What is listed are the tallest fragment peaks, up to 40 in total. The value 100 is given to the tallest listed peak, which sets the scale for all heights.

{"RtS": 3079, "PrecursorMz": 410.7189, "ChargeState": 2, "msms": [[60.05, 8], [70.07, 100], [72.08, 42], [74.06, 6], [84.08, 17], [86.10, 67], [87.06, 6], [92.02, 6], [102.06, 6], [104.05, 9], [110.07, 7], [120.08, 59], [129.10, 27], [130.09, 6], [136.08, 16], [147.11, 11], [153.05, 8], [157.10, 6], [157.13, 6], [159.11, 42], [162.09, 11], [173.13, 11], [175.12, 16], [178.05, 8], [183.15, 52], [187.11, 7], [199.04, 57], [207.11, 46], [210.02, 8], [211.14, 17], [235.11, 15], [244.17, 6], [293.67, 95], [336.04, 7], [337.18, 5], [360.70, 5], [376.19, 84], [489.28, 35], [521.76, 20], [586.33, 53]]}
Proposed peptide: FSPIGSGR, probability 99%
Mods: none | Theoretical neutral mass: 819.4239 Da | Precursor error: -0.8 ppm | Intensity explained: 64% | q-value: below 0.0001 | Neutral mass: 819.423 Da
Identified fragments: 60.05 imm(S) | 70.07 imm(P) | 86.10 imm(L/I) | 120.08 imm(F) | 175.12 y1 | 183.15 PI-28 internal | 207.11 a2 | 211.14 PI internal | 235.11 b2 | 293.67 y6^2 | 337.18 y7^2 | 376.19 y4 | 489.28 y5 | 586.33 y6

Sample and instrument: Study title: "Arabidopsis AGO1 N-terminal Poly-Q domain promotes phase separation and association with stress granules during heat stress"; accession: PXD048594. Sample from Arabidopsis thaliana. Conditions of this sample: material: seedlings, GFP immunoprecipitate. Enzyme: trypsin. What were the spectra measured on? Q Exactive Plus.